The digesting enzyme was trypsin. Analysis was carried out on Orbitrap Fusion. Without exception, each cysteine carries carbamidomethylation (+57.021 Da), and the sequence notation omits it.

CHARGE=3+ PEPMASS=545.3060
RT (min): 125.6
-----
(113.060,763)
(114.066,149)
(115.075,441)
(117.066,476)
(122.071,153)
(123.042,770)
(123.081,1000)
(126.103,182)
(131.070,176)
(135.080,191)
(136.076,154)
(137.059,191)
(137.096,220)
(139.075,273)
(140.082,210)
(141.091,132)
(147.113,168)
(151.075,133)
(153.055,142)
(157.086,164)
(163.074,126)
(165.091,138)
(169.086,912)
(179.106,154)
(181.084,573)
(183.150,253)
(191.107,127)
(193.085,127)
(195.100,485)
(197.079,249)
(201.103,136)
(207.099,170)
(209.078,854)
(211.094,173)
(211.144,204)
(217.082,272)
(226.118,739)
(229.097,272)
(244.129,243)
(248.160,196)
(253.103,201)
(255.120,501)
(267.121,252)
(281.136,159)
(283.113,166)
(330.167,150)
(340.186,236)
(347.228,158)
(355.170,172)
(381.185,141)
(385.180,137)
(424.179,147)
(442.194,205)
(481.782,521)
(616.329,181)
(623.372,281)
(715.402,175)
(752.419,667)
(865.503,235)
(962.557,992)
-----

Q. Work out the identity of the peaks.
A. {"y1 +K": 147.11, "y2 +T": 248.16, "y3 +V": 347.23, "y5 +YL": 623.37, "y6 +E": 752.42, "y7 +L": 865.50, "y8 +P": 962.56, "y8++": 481.78, "b3 +GSV": 244.13, "b3-H2O": 226.12, "a2": 117.07, "internal ISE": 330.17, "internal PLE": 340.19, "internal PLEYLV": 715.40, "immonium Y": 136.08}

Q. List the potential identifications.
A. GSVISEVPLEYLVTK
Estimated confidence: 99%

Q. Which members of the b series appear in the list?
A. b3.

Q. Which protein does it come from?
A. Low-CO2 inducible protein LCIB (LciB, Q75NZ2), residues 366 to 380; the same sequence is also encoded elsewhere (other genes: 1).

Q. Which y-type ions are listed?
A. y1, y2, y3, y5, y6, y7 and y8.

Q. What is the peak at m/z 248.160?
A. m/z 248.160 is assigned as y2, that is, the last 2 residues (TK), charge 1+.